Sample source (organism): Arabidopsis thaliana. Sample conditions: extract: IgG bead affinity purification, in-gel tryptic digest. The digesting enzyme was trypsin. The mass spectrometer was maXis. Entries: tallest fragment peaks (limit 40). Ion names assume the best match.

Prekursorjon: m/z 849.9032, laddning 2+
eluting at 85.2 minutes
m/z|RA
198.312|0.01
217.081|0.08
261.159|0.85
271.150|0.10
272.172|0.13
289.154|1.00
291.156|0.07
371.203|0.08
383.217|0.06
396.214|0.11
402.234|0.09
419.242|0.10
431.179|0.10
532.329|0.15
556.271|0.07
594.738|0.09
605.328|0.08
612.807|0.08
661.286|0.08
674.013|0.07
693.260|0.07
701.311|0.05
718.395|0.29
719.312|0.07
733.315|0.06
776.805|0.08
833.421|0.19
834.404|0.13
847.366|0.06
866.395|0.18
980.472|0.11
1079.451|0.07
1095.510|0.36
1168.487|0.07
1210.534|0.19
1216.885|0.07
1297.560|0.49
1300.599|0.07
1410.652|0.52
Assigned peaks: y2 +PR at 272.172, y3 +F at 419.242, y4 +L at 532.329, y6 +GE at 718.395, y7 +D at 833.421, y8 +F at 980.472, y9 +D at 1095.510, y10 +D at 1210.534, y11 +S at 1297.560, y12 +I at 1410.652, b2 +[+42.0106]-VF at 289.154, b3 +I at 402.234, b6 +SDD at 719.312, b7 +F at 866.395, b6-H2O at 701.311, a2 at 261.159, internal ISDD at 431.179
Candidates:
#1 [+42.0106]-VFISDDFDGELFPR | likely, 80%
Precursor neutral mass: 1697.792 Da